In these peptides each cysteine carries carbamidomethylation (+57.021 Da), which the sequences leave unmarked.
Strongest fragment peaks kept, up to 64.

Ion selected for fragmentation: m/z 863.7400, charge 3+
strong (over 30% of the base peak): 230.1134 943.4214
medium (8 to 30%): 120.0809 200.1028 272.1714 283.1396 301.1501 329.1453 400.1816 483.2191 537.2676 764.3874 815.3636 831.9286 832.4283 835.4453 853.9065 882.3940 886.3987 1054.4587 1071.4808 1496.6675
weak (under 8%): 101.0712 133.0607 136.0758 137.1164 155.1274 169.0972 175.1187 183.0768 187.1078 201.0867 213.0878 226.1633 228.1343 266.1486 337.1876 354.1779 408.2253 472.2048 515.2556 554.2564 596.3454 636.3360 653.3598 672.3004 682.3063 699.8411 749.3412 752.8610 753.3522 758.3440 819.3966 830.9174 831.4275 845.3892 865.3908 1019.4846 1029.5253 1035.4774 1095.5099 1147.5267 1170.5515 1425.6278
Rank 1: AQEAPGQAEPPAAAEVQGAGNENEPR with an M+1 precursor (confidence 90%)
Chemical formula: C106H166N34O42; Theoretical neutral mass: 2587.1899 Da; Intensity explained: 56%; Observed mass: 2588.198 Da (M+1 peak)
Matched peaks:
y9: 943.4214
y2: 272.1714
y17^2: 853.9065
b9: 882.3940
y7: 815.3636
y10: 1071.4808
b2: 200.1028
PGQAE internal: 483.2191
b4: 400.1816
PPAAAE internal: 537.2676
b3: 329.1453
a3: 301.1501
y8: 886.3987
PGQ internal: 283.1396
y10-NH3: 1054.4587
y4: 515.2556
y11: 1170.5515
y17-NH3^2: 845.3892
APGQ internal: 354.1779
PPA internal: 266.1486
b8: 753.3522
PPAA internal: 337.1876
Q immonium: 101.0712
EA internal: 201.0867
y1: 175.1187
b2-NH3: 183.0768
AP internal: 169.0972
b6: 554.2564
y6: 758.3440
b12: 1147.5267
VQ internal: 228.1343
PPAAA internal: 408.2253

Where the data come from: Source species: Homo sapiens. Digestion enzyme: trypsin. Peptides were fragmented with HCD.